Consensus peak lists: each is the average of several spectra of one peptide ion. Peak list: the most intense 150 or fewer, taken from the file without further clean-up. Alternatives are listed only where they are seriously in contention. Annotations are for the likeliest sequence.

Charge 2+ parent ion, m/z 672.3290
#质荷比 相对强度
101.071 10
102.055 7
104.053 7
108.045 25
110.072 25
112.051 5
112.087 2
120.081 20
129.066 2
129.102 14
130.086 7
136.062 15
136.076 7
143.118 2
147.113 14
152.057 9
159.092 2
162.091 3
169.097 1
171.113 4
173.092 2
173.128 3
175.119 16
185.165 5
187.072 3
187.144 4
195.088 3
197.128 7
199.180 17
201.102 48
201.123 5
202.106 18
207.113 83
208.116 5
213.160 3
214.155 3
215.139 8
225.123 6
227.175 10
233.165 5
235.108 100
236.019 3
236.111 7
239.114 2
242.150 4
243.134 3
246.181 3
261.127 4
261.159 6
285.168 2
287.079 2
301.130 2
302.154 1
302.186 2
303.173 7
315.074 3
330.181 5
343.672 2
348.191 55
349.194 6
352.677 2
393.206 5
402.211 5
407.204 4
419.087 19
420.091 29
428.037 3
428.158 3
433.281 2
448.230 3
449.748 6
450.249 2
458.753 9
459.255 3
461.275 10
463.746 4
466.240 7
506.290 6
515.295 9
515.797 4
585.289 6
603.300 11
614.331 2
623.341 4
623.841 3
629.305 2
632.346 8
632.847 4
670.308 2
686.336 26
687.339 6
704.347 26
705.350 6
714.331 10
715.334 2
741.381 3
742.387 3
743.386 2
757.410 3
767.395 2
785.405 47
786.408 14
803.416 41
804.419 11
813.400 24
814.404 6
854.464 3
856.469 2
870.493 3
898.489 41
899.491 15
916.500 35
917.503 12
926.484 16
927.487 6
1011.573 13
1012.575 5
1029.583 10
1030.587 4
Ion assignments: b2+ = 235.108, a2+ = 207.113, b3+ = 348.191, y6-H3PO4+ = 785.405, y7-H3PO4+ = 898.489, y5-H3PO4+ = 686.336, H immonium = 110.072, F immonium = 120.081, int II-CO = 199.180, y1+ = 175.119, y7-H3PO4+ iso1 = 899.491, y6-H3PO4+ iso1 = 786.408, y8-H3PO4+ = 1011.573, y4+ = 603.300, int II = 227.175, b4+ = 461.275, Q immonium = 101.071, Y immonium = 136.076, y3+ = 466.240, b2+ iso1 = 236.111, y5-H3PO4+ iso1 = 687.339, y7-H3PO4++ = 449.748, int FI = 261.159, b3+ iso1 = 349.194, y4-H2O+ = 585.289, y8-H3PO4++ = 506.290, int FI-CO = 233.165, int IV-CO = 185.165, y8-H3PO4+ iso1 = 1012.575, b3-H2O+ = 330.181, a2+ iso1 = 208.116, y6-H3PO4++ = 393.206, precursor-H3PO4++ = 623.341, int IV = 213.160, y3-H2O+ = 448.230, precursor-H3PO4++ iso1 = 623.841, int HY = 301.130, R-NH3 immonium = 112.087, y7-H3PO4++ iso1 = 450.249, a4+ = 433.281, y2-H2O+ = 285.168, y5-H3PO4++ = 343.672
Interpretation: SFIIVT[Phospho]HYQR
Estimated confidence: strong, 85%
Also possible: S[Phospho]FIIVTHYQR, very weak, 10%
Modified residues: phosphorylation on T6
Molecular formula: C59H91N16O18P
Cleavages seen: 6 of 9
Residues the ladder does not order: S1-F2, V5-T6, Y8-Q9

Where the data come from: Material from Escherichia coli was analysed. The experiment used HCD for fragmentation.